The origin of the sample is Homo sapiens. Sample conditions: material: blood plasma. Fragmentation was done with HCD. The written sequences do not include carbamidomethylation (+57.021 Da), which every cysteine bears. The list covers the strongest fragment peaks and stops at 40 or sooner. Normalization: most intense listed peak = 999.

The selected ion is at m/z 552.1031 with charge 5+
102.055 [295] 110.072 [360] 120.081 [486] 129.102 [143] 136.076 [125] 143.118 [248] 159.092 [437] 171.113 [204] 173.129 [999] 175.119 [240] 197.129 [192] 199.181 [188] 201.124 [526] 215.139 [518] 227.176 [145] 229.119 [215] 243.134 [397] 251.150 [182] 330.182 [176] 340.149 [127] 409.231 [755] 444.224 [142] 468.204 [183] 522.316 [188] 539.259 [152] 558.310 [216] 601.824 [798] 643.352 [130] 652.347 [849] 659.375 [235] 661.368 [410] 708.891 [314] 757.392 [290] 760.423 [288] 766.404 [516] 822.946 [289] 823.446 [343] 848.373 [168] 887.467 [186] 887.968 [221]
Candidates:
* SLWGLAELLELDLTSNQLTHLPHR 0.99
Elemental formula: C124H198N34O37; Calculated monoisotopic mass: 2755.4657 Da; Precursor mass error: +4.9 ppm; Bond coverage: 15 of 23; Source protein: Insulin-like growth factor-binding protein complex acid labile subunit (IGFALS, P35858); Location: 429-452; Organism: Homo sapiens; Order taken from the database: S1-L2, W3-G4, L5-E7, N16-L18, P22-H23
Peak identities: imm(E) 102.055, imm(H) 110.072, internal-GL-CO 143.118, imm(W) 159.092, internal-GL 171.113, a2 173.129, y1 175.119, internal-LT-H2O 197.129, internal-LL-CO 199.181, b2 201.124, internal-LT 215.139, internal-LL 227.176, internal-LD 229.119, internal-EL 243.134, internal-HL 251.150, y3 409.231, b4 444.224, y4 522.316, y9++ 558.310, y10++ 601.824, y11++ 652.347, y5 659.375, y12++ 708.891, b7 757.392, y6 760.423, y13++ 766.404, y14++ 822.946, y14++ M+1 823.446, y15++ 887.467, y15++ M+1 887.968